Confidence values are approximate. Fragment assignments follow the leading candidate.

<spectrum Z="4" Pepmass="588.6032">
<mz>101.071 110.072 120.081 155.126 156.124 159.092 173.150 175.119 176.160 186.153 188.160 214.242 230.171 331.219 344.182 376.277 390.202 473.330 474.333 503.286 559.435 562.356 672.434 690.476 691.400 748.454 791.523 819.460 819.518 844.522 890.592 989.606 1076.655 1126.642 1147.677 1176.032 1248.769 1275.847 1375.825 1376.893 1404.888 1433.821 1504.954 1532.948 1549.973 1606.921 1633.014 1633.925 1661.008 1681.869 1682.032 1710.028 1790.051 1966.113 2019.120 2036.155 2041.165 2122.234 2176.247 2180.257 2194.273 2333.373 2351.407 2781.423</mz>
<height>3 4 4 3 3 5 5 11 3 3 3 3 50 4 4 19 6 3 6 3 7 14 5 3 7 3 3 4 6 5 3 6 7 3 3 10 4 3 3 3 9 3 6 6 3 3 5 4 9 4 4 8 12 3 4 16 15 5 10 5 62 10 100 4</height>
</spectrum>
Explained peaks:
  376.28 y1 +K(+229.16)
  562.36 y2 +W
  691.40 y3 +E
  819.46 y4 +Q
  1433.82 y7 +K(+229.16)EQ
  1633.93 y9 +TV
  819.52 b3 +(+229.16)-K(+229.16)MT
  1275.85 b5 +VK(+229.16)
  1404.89 b6 +E
  1532.95 b7 +Q
  1661.01 b8 +Q
  1790.05 b9 +E
  559.44 a1
  690.48 a2
  791.52 a3
  1376.89 a6
  1504.95 a7
  1633.01 a8
  2351.41 p
  101.07 immonium Q
  159.09 immonium W
  230.17 cleaved tag
Shortlist:
  (+229.16)-K(+229.16)MTVK(+229.16)EQQEWK(+229.16) (99%)
Elemental formula: C95[13C]16H183N21[15N]4O27S; Monoisotopic mass: 2350.3854 Da; Cleavages seen: 9 of 10; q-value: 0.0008; From protein: SNW domain-containing protein 1 (SNW1, Q13573); Protein's organism: Homo sapiens

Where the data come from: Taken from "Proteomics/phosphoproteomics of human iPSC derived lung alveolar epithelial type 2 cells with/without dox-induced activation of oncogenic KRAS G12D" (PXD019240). Biological source: Homo sapiens. Sample details: strain: iPSC line with NKX2-1 GFP and SFTPC tdTomato reporters; material: iPSC-derived alveolar epithelial type 2 cells; genotype: doxycycline-inducible KRAS G12D in AAVS1; extract: whole proteome; tmt mix: doxycycline vs vehicle. Proteolysis: trypsin. Acquisition instrument: Q Exactive HF-X. Peaks come from MaxQuant's processed lists, in which most multiply charged fragments are given as 1+.